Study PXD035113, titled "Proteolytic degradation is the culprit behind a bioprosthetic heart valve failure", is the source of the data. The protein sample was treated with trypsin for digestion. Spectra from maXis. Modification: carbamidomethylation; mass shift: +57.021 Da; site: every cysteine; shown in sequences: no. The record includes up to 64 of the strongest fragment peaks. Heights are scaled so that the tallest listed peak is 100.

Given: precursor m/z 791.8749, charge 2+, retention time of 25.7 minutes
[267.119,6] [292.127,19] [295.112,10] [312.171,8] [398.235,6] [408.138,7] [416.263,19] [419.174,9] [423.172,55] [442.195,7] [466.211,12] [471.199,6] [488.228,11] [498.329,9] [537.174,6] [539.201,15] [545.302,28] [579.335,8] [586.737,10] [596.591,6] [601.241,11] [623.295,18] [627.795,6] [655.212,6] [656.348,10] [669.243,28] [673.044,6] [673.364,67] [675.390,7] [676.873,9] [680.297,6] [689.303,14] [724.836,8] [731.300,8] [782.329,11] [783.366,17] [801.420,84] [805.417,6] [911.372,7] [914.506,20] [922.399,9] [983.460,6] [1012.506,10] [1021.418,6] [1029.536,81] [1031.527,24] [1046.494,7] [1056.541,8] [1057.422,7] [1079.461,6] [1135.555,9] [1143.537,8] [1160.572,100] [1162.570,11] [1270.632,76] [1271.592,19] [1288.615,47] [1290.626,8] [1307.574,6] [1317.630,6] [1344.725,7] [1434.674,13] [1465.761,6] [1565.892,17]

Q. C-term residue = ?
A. Arginine, symbol R.

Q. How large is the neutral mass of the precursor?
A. 1581.735 Da, where the mass equals 2 times (m/z − 1.00728).

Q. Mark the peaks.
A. y9 (1160.572) | y6 (801.420) | y8 (1029.536) | y10-H2O (1270.632) | y5 (673.364) | b3 (423.172) | y10 (1288.615) | b5 (669.243) | y4 (545.302) | y7 (914.506) | y10-NH3 (1271.592) | y3 (416.263) | prec-NH3++ (783.366) | y11-NH3 (1434.674) | b6 (782.329) | b2 (295.112) | y8-NH3 (1012.506) | y5-NH3 (656.348) | y9-NH3 (1143.537) | b8-NH3 (1021.418) | b4-NH3 (537.174) | a2 (267.119)

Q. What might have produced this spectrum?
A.
#1 MYQMDIQQELQR - 99%

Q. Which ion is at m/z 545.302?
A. Ion: y4. m/z: 545.302. Corresponds to the last 4 residues (ELQR), charge 1+.

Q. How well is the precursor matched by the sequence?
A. The error is +4.6 ppm, given a calculated m/z of 791.8713.

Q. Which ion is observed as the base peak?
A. For m/z 1160.572, the assignment is y9: the last 9 residues (MDIQQELQR), charge 1+.